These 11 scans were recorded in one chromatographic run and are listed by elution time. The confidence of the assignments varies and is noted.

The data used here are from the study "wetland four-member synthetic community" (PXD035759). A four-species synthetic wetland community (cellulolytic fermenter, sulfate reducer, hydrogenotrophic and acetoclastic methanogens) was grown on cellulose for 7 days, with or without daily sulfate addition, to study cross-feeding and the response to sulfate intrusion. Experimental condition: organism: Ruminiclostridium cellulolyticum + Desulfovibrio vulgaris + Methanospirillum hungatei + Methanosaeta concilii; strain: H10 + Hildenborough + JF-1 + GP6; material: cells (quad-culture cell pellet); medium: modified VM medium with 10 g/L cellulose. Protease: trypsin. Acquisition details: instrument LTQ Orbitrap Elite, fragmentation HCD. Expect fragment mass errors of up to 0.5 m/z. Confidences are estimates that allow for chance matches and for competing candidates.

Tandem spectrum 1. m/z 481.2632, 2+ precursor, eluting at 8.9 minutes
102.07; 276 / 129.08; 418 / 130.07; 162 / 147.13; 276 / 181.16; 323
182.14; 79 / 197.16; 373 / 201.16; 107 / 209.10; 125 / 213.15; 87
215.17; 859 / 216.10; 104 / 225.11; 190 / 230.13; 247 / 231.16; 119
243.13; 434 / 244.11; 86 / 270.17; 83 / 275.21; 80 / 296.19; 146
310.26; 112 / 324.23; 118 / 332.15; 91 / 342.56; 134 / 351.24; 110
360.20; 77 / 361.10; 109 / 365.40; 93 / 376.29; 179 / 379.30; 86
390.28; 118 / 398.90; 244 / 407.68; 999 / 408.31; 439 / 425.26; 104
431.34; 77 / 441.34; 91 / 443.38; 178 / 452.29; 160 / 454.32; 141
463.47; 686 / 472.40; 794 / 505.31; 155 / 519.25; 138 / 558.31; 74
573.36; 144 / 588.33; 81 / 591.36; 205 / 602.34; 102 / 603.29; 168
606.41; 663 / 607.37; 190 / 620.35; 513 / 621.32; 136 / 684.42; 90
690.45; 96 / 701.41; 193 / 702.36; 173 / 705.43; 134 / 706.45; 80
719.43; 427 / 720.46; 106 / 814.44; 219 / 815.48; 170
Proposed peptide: EIISEDKK, 90%
Monoisotopic mass: 960.5128 Da; Error: -1.0 ppm; Explained intensity: 40%; Species: Ruminiclostridium cellulolyticum; Precursor neutral mass: 960.512 Da
What each peak is: a2 = 215.17, precursor-H2O^2+ = 472.40, y5 = 606.41, b2 = 243.13, y6 = 719.43, y1-H2O = 129.08, a1 = 102.07, y1 = 147.13, y6-H2O = 701.41, b2-H2O = 225.11, y5 13C = 607.37, b4 = 443.38, y4 = 519.25, y3 = 390.28, y6 13C = 720.46, b4-H2O = 425.26, y5-H2O = 588.33, y2 = 275.21, y6^2+ = 360.20

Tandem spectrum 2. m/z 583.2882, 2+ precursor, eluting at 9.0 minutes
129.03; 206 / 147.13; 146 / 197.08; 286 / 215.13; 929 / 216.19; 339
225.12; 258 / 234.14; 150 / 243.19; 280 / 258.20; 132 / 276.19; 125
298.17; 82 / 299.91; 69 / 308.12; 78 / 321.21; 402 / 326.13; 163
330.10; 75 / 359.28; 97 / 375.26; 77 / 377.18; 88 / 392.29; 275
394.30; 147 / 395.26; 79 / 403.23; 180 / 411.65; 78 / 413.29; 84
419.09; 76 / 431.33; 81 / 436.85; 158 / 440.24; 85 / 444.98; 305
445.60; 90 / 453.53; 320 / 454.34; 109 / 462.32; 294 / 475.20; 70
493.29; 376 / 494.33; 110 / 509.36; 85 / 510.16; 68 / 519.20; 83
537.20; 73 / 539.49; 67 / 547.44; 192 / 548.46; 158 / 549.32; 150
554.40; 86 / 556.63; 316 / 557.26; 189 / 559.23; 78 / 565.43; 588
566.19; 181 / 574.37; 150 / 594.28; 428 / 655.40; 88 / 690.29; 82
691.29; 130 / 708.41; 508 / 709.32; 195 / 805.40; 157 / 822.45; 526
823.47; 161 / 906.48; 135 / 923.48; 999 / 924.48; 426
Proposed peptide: no peptide assigned
Precursor neutral mass: 1164.562 Da

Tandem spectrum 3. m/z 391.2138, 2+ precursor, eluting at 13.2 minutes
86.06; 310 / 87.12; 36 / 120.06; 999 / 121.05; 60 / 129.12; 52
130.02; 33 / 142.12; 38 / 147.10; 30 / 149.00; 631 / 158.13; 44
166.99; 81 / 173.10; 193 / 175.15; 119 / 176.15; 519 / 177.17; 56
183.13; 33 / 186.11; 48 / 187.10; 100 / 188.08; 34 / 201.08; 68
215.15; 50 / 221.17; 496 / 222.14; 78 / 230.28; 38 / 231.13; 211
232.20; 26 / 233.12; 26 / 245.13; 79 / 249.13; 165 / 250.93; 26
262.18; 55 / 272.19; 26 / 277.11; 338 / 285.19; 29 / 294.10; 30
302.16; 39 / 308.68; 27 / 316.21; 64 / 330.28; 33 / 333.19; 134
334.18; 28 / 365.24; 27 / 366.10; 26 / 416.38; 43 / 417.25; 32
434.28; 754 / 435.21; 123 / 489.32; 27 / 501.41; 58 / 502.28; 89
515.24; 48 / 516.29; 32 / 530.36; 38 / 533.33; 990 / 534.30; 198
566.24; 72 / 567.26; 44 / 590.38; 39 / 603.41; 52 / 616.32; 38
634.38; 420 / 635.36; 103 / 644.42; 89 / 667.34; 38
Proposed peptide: FTVTASR, 99%
Monoisotopic mass: 780.4130 Da; Error: +0.1 ppm; Explained intensity: 46%; Precursor neutral mass: 780.413 Da
What each peak is: y5 = 533.33, y4 = 434.28, a2 = 221.17, y6 = 634.38, b2-H2O = 231.13, y5 13C = 534.30, b2 = 249.13, y3 = 333.19, y4 13C = 435.21, y1 = 175.15, y6 13C = 635.36, b5-H2O = 502.28, y2-NH3 = 245.13, y3-NH3 = 316.21, y2 = 262.18, y1-NH3 = 158.13, y6-H2O = 616.32, b3-H2O = 330.28

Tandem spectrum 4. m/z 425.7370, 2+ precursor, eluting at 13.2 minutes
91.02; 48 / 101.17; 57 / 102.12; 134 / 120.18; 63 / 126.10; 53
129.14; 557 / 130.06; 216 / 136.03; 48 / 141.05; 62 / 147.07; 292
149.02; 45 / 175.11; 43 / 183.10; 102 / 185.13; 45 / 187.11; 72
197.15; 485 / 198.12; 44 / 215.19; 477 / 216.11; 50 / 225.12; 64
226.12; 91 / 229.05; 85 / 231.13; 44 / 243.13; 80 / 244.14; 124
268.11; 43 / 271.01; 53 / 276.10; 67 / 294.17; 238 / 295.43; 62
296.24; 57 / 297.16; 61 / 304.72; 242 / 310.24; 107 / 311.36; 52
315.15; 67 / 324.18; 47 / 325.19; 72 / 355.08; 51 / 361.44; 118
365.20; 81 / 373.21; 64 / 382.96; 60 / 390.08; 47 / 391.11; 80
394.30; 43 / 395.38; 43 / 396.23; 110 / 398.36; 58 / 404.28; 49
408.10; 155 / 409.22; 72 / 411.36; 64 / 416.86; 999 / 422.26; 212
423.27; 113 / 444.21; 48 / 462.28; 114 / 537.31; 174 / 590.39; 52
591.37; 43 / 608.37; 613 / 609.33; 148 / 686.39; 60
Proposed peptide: ELADKFK, 95%
Monoisotopic mass: 849.4596 Da; Error: -0.2 ppm; Explained intensity: 57%; Species: Ruminiclostridium cellulolyticum; Precursor neutral mass: 849.459 Da
What each peak is: precursor-H2O^2+ = 416.86, y5 = 608.37, y1-H2O = 129.14, a2 = 215.19, y1 = 147.07, y5^2+ = 304.72, y2 = 294.17, y3 = 422.26, y4 = 537.31, y5 13C = 609.33, a1 = 102.12, y6^2+ = 361.44, b2-NH3 = 226.12, b2 = 243.13, b2-H2O = 225.12, imm. F = 120.18, b6-H2O = 686.39, y5-H2O = 590.39, y3-H2O = 404.28

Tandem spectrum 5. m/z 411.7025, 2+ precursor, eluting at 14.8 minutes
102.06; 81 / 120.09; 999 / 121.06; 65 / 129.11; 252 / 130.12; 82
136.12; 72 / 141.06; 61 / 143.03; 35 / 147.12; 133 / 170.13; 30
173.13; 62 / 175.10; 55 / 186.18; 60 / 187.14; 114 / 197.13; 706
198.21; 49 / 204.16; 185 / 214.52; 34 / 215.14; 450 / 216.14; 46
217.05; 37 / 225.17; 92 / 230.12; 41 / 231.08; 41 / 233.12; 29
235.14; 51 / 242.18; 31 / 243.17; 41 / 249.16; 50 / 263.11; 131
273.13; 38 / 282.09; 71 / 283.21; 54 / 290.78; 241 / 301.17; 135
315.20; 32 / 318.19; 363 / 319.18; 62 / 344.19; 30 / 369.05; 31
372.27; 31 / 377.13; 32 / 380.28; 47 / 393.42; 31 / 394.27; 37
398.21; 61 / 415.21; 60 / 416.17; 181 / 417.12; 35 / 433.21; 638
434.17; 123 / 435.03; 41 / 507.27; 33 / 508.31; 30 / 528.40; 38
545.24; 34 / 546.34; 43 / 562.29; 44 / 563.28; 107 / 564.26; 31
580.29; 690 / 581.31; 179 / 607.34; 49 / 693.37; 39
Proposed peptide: ELFDNGK, 98%
Monoisotopic mass: 821.3919 Da; Error: -1.8 ppm; Explained intensity: 68%; Species: Ruminiclostridium cellulolyticum; Precursor neutral mass: 821.390 Da
What each peak is: imm. F = 120.09, y5 = 580.29, y4 = 433.21, a2 = 215.14, y3 = 318.19, y1-H2O = 129.11, y5^2+ = 290.78, y2 = 204.16, y4-NH3 = 416.17, y5 13C = 581.31, y3-NH3 = 301.17, y1 = 147.12, y4 13C = 434.17, y2-NH3 = 187.14, y5-NH3 = 563.28, b2-H2O = 225.17, a1 = 102.06, y4-H2O = 415.21, y2-H2O = 186.18, y5-H2O = 562.29, b2 = 243.17, y6 = 693.37, y4-NH3 13C = 417.12, b3-H2O = 372.27, y5-NH3 13C = 564.26

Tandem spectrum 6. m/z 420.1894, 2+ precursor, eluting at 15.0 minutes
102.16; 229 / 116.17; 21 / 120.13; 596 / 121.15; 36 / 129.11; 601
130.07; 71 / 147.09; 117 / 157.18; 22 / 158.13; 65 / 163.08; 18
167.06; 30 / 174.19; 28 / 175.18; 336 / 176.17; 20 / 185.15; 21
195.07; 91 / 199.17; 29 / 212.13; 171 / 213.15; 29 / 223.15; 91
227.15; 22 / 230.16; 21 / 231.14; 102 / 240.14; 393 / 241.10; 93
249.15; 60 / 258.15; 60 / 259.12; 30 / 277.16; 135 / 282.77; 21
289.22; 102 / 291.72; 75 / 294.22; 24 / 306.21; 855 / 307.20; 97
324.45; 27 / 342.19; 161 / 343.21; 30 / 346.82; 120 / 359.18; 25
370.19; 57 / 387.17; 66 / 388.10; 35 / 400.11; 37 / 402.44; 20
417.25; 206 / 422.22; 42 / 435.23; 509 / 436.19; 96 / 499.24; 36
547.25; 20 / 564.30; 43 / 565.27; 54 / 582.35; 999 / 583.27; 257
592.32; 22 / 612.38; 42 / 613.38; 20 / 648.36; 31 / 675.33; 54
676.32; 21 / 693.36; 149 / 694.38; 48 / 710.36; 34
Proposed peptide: none found
Precursor neutral mass: 838.364 Da

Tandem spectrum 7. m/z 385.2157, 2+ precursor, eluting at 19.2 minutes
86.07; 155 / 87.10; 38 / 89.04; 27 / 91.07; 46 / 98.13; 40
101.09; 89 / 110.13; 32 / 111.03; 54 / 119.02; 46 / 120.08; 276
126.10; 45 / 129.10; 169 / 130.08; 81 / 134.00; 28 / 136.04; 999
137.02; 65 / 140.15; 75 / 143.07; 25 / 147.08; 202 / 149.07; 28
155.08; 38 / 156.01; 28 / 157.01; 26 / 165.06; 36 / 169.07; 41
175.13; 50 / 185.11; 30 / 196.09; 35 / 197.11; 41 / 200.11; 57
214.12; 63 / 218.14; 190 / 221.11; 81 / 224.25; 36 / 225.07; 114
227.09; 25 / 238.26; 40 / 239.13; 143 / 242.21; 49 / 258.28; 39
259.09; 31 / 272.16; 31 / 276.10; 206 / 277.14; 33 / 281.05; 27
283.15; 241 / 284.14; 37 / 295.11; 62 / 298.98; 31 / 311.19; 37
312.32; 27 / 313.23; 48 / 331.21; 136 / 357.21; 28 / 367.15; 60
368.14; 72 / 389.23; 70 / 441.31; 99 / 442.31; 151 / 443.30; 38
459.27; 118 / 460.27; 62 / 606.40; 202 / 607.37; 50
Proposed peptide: no confident match
Precursor neutral mass: 768.417 Da

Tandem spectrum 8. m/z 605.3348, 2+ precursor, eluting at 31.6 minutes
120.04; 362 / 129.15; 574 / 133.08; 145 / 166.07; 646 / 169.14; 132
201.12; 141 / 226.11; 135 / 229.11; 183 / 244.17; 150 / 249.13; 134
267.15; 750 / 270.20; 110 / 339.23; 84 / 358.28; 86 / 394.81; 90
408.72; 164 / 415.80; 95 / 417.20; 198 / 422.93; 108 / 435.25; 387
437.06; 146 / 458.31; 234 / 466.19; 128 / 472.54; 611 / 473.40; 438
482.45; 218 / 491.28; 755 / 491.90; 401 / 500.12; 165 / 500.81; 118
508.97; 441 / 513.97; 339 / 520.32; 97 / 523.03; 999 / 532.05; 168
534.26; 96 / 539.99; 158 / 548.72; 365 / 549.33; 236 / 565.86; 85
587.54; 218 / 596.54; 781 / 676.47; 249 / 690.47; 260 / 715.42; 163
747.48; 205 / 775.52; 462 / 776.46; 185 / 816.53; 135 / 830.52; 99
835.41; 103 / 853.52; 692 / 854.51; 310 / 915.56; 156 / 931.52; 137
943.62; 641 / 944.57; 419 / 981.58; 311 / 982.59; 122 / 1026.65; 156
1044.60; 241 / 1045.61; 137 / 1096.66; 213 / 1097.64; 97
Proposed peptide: no reliable match
Precursor neutral mass: 1208.655 Da

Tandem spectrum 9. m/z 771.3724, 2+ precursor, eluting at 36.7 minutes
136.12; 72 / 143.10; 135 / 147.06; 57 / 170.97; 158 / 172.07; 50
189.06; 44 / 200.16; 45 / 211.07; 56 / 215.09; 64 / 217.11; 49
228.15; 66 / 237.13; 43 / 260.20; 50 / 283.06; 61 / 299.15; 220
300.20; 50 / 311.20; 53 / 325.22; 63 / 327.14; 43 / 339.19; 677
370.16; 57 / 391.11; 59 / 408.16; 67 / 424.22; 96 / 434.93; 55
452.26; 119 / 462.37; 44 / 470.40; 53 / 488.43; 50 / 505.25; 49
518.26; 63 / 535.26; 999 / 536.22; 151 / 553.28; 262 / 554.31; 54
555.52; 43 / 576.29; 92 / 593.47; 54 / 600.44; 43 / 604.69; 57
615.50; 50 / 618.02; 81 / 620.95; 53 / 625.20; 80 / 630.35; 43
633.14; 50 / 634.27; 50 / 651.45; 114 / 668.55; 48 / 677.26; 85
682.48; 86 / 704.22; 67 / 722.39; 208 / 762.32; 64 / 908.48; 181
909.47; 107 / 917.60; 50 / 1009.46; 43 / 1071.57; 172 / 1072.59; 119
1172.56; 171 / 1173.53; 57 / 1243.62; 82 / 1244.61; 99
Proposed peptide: no peptide assigned
Precursor neutral mass: 1540.730 Da

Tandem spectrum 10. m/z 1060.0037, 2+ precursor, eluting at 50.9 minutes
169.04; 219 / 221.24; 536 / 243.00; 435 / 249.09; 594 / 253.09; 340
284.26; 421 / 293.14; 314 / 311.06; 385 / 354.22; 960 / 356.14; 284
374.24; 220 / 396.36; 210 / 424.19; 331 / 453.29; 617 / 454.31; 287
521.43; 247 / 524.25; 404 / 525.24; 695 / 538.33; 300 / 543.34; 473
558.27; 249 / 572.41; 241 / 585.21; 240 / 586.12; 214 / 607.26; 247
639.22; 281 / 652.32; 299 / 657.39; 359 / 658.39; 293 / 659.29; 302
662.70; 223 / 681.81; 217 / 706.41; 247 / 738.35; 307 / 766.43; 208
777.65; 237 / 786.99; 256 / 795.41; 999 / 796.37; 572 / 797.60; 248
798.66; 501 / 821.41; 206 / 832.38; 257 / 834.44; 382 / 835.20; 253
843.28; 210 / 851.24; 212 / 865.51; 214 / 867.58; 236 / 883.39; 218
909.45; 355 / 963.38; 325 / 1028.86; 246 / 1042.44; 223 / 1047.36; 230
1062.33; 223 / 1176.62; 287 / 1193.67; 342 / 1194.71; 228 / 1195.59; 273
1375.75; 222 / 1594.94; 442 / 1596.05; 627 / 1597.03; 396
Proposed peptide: unidentified
Precursor neutral mass: 2117.993 Da

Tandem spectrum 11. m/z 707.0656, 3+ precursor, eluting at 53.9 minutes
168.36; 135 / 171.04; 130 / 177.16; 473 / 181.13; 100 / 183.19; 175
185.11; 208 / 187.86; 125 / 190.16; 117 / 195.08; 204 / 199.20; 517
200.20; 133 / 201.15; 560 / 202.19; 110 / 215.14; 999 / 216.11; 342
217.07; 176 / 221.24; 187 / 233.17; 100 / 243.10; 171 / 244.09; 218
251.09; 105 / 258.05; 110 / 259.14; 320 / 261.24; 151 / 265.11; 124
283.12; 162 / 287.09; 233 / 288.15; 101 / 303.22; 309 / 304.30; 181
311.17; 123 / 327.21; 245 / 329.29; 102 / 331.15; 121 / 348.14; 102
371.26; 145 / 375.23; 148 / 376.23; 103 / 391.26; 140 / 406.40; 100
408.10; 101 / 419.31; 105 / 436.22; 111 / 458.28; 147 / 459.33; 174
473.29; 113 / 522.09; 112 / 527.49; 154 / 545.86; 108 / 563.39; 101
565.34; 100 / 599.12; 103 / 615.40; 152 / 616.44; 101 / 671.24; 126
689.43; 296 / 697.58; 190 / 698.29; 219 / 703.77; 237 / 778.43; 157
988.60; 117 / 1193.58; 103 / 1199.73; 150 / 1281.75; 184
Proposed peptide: unassigned
Precursor neutral mass: 2118.175 Da